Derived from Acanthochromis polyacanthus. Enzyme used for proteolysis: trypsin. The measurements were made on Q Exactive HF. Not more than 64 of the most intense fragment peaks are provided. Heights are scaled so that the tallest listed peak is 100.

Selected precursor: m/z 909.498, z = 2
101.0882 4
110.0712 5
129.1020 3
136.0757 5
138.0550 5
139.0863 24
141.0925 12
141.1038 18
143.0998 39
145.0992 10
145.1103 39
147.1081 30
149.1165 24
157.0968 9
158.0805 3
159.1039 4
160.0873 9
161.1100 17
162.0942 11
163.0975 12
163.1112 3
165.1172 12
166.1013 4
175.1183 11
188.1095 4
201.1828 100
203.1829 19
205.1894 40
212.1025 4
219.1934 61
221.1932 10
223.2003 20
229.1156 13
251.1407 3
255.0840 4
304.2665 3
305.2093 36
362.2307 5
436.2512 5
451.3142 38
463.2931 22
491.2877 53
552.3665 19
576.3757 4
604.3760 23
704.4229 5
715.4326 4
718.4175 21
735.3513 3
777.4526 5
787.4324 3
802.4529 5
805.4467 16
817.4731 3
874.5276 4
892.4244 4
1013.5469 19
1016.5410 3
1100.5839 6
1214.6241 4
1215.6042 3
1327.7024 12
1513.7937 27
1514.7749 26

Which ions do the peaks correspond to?
136.0757 -> imm(Y), 305.2093 -> whole tag, 451.3142 -> y1, 463.2931 -> a1, 491.2877 -> b1, 552.3665 -> y2, 576.3757 -> a2, 604.3760 -> b2, 715.4326 -> y3, 718.4175 -> b3, 777.4526 -> a4, 787.4324 -> b4-18, 802.4529 -> y4, 805.4467 -> b4, 1013.5469 -> y6, 1016.5410 -> b6, 1100.5839 -> y7, 1214.6241 -> y8, 1327.7024 -> y9

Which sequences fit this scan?
(+304.21)-WLNSPNSYTK(+304.21)
How sure: 99%

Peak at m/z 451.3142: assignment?
Peak at m/z 451.3142, assigned y1: the last residue (K), charge 1+.

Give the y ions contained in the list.
y1, y2, y3, y4, y6, y7, y8 and y9.